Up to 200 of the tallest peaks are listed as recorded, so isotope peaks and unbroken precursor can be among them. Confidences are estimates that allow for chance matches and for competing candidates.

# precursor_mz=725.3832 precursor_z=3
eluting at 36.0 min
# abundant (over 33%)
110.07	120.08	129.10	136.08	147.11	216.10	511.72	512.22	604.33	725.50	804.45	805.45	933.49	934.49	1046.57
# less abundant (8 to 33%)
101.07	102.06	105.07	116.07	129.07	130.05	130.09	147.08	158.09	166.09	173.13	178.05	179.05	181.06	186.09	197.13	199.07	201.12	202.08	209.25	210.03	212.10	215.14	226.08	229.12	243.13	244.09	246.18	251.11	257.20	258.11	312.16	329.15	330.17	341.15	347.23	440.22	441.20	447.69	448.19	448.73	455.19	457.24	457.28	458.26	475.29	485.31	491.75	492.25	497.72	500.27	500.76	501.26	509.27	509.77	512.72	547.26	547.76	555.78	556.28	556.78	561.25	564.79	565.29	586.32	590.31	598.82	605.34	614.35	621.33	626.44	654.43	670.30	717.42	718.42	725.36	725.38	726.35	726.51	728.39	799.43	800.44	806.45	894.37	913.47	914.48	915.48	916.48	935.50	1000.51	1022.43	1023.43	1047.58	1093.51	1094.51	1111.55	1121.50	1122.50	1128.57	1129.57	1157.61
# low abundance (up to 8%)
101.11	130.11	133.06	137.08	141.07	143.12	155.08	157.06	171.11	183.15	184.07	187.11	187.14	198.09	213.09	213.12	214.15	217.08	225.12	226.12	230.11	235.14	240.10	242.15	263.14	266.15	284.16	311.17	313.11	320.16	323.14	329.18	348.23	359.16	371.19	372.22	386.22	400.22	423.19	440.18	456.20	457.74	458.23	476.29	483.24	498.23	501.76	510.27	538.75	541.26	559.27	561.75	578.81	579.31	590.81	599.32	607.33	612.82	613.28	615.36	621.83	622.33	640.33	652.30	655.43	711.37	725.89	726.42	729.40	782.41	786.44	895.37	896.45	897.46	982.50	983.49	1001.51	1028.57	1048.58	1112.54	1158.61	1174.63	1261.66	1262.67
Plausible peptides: {"KKDLENANSQLESLEQTVK": "secure, 99%"}
PTMs: none | Mass error: +2.4 ppm | Intensity explained: 59% | Cleavages seen: 17 of 18 | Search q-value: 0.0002 | Measured neutral mass: 2173.128 Da
Annotation: 101.07 (Q immonium); 101.11 (a(1)); 102.06 (E immonium); 129.10 (b(2)²⁺); 130.09 (y(1)-NH3); 147.11 (y(1)); 158.09 (internal NA-CO); 173.13 (internal SL-CO); 184.07 (internal NS-H2O); 186.09 (internal NA); 198.09 (internal SQ-H2O); 199.07 (internal ES-H2O); 201.12 (internal SL); 202.08 (internal NS); 212.10 (internal QT-H2O); 214.15 (internal QL-CO); 215.14 (internal LE-CO); 216.10 (internal SQ); 217.08 (internal ES); 225.12 (internal LE-H2O); 226.08 (internal EN-H2O); 229.12 (internal DL); 230.11 (internal QT); 240.10 (internal EQ-H2O); 242.15 (internal QL); 243.13 (internal LE); 244.09 (internal EN); 246.18 (y(2)); 257.20 (b(2)); 258.11 (internal EQ); 311.17 (internal SQL-H2O); 312.16 (internal LES-H2O); 329.18 (internal SQL); 330.17 (internal LES); 341.15 (internal EQT-H2O); 347.23 (y(3)); 348.23 (y(3) isotope); 359.16 (internal EQT); 371.19 (internal QLE); 372.22 (b(3)); 400.22 (b(7)²⁺); 448.73 (b(8)-NH3²⁺); 457.24 (b(8)²⁺); 457.28 (y(4)-H2O); 457.74 (b(8)²⁺ isotope); 458.23 (internal SQLE); 458.26 (y(4)-NH3); 475.29 (y(4)); 476.29 (y(4) isotope); 485.31 (b(4)); 491.75 (b(9)-H2O²⁺); 492.25 (b(9)-NH3²⁺); 500.76 (b(9)²⁺); 501.26 (b(9)²⁺ isotope); 501.76 (b(9)²⁺ 2nd isotope); 555.78 (b(10)-H2O²⁺); 556.28 (b(10)-NH3²⁺); 556.78 (b(10)-NH3²⁺ isotope); 564.79 (b(10)²⁺); 565.29 (b(10)²⁺ isotope); 578.81 (y(10)-H2O²⁺); 579.31 (y(10)-H2O²⁺ isotope); 586.32 (y(5)-H2O); 604.33 (y(5)); 605.34 (y(5) isotope); 612.82 (b(11)-NH3²⁺); 614.35 (b(5)); 615.36 (b(5) isotope); 621.33 (b(11)²⁺); 621.83 (b(11)²⁺ isotope); 622.33 (b(11)²⁺ 2nd isotope); 711.37 (b(6)-NH3); 717.42 (y(6)); 718.42 (y(6) isotope); 725.38 (precursor³⁺); 728.39 (b(6)); 729.40 (b(6) isotope); 782.41 (b(7)-NH3); 786.44 (y(7)-H2O); 799.43 (b(7)); 800.44 (b(7) isotope); 804.45 (y(7)); 805.45 (y(7) isotope); 806.45 (y(7) 2nd isotope); 896.45 (b(8)-NH3); 897.46 (b(8)-NH3 isotope); 913.47 (b(8)); 914.48 (b(8) isotope); 915.48 (y(8)-H2O); 916.48 (y(8)-H2O isotope); 933.49 (y(8)); 934.49 (y(8) isotope); 935.50 (y(8) 2nd isotope); 982.50 (b(9)-H2O); 983.49 (b(9)-NH3); 1000.51 (b(9)); 1001.51 (b(9) isotope); 1028.57 (y(9)-H2O); 1046.57 (y(9)); 1047.58 (y(9) isotope); 1048.58 (y(9) 2nd isotope); 1111.55 (b(10)-NH3); 1112.54 (b(10)-NH3 isotope); 1128.57 (b(10)); 1129.57 (b(10) isotope); 1157.61 (y(10)-NH3); 1158.61 (y(10)-NH3 isotope); 1174.63 (y(10)); 1261.66 (y(11)); 1262.67 (y(11) isotope)

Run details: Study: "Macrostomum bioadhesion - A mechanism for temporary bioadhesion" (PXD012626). The sample material stems from Macrostomum lignano. Recorded for this sample: strain: DV1; material: tail tissue; extract: deglycosylated. The digestion used Lys-N. How were the spectra acquired? On Q Exactive, using HCD.